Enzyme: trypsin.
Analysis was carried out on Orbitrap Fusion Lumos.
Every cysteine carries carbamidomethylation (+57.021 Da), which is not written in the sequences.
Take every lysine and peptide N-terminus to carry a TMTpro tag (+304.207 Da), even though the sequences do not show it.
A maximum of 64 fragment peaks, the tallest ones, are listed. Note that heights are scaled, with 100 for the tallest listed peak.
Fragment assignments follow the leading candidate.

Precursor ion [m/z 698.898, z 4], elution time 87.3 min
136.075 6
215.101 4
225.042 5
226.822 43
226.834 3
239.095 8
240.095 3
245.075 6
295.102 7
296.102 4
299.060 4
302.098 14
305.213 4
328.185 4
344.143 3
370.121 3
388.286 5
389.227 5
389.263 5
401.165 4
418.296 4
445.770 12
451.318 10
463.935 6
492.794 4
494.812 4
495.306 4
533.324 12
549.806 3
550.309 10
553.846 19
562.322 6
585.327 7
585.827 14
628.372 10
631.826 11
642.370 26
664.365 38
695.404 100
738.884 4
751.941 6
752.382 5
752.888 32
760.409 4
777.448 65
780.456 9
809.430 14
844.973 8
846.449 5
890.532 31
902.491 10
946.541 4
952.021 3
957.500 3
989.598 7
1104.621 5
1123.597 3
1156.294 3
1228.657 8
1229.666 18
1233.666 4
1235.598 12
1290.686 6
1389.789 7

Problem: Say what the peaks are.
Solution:
  451.32 y1
  389.26 y4^2
  553.85 y7^2
  1389.79 y10
  695.40 y10^2
  463.94 y10^3
  751.94 y11^2
  780.46 y12^2
  844.97 y13^2
  902.49 y14^2
  952.02 y15^2
  418.30 b1
  533.32 b2
  664.37 b3
  777.45 b4
  890.53 b5
  989.60 b6
  1104.62 b7
  1233.67 b8
  1290.69 b9
  215.10 internal-VD
  245.08 internal-DE
  302.10 internal-DEG
  328.19 internal-IVD
  344.14 internal-VDE
  401.17 internal-VDEG
  305.21 tag ion

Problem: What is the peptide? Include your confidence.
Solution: {"IDMIIVDEGIPADSLEGLRK": "confident"}